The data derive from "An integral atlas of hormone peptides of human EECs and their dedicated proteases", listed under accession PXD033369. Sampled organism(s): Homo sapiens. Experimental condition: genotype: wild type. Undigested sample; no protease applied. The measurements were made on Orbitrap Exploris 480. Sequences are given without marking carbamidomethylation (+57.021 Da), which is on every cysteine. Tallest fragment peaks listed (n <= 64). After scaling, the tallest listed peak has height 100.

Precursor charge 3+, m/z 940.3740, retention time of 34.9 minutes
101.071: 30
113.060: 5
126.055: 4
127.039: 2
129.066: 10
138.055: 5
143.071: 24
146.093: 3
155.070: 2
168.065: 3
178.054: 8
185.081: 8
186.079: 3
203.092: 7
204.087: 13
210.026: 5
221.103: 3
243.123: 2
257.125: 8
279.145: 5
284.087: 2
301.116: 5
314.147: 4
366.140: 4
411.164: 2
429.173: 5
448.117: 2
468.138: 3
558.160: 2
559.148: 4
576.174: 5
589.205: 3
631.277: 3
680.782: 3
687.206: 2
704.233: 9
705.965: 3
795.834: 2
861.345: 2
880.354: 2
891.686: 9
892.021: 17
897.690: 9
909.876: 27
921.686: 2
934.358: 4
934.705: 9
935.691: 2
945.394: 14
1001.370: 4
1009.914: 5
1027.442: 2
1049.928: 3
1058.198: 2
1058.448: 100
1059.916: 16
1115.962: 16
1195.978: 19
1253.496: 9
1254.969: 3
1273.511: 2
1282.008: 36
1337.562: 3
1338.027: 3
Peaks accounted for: a(2) = 101.071, b(2) = 129.066, b(3) = 257.125, int. QGD = 301.116, b(4) = 314.147, b(5)-18 = 411.164, b(5) = 429.173, int. GDCD = 448.117, b(6) = 589.205, y(10)^2 = 680.782, b(7)-17 = 687.206, b(7) = 704.233, y(12)^2 = 795.834, y(13)^2 = 861.345, y(22)^3 = 897.690, y(14)^2 = 909.876, p-18^3 = 934.358, p-17^3 = 934.705, y(15)^2 = 945.394, b(10) = 1001.370, y(16)^2 = 1009.914, y(17)-17^2 = 1049.928, y(17)^2 = 1058.448, y(18)^2 = 1115.962, y(19)^2 = 1195.978, y(20)^2 = 1253.496, y(21)^2 = 1282.008
Call: GAQGDCDPEAPMTEGTRCCRQEMY
P(correct): 0.99
Theoretical neutral mass: 2818.0874 Da
Mass error: +4.5 ppm
Intensity explained: 64%
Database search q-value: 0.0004
Neutral mass: 2818.100 Da
Order taken from the database: G1-A2, T13-E14, G15-Y24